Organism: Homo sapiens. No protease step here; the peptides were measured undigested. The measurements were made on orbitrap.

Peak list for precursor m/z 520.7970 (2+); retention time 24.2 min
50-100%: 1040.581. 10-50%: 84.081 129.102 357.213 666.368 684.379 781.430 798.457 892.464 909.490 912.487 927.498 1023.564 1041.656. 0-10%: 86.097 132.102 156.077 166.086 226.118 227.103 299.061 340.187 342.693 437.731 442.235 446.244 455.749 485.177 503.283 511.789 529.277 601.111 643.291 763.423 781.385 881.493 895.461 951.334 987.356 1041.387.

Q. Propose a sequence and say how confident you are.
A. KPRQSSPQL 99%

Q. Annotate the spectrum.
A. 84.08: imm. K-NH3 | 86.10: imm. L/I | 132.10: y1 | 340.19: y3-NH3 | 342.69: b6++ | 357.21: y3 | 446.24: b8-H2O++ | 511.79: parent-H2O++ | 666.37: b6-H2O | 684.38: b6 | 763.42: b7-H2O | 781.43: b7 | 881.49: a8 | 892.46: b8-NH3 | 895.46: y8-NH3 | 909.49: b8 | 912.49: y8 | 1040.58: parent